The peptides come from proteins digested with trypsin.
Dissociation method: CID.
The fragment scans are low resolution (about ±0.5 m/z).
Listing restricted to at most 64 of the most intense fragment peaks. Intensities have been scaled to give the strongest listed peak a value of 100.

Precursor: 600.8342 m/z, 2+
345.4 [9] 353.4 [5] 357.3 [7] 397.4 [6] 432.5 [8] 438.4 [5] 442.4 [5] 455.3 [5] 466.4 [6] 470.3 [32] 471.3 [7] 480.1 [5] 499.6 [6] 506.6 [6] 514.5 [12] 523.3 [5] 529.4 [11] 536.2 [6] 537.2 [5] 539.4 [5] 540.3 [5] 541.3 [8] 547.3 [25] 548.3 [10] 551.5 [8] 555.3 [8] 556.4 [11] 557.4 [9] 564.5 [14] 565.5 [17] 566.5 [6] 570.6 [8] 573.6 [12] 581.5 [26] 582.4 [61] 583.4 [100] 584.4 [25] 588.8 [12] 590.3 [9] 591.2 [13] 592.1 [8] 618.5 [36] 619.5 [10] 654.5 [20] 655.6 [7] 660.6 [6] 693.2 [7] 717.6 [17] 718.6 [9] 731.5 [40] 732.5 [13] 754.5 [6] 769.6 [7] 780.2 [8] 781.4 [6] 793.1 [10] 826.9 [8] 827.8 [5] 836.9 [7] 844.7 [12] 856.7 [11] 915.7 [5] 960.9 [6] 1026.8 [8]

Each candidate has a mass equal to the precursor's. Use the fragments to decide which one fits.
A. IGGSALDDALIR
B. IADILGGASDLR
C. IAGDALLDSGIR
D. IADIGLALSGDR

IAGDALLDSGIR, listed as C. Count the b and y ions that match: 2 for A, 3 for B, 12 for C and 7 for D.

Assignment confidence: highly likely, 85%
Also possible: IAGDLALDSGIR - less likely, 10%
Peak assignments under the best match:
  345.4 y3
  357.3 b4
  432.5 y4
  523.3 b6-H2O
  529.4 y5-H2O
  541.3 b6
  547.3 y5
  548.3 y5 13C
  654.5 b7
  655.6 b7 13C
  660.6 y6
  769.6 b8
  844.7 y8
  856.7 b9
  1026.8 b11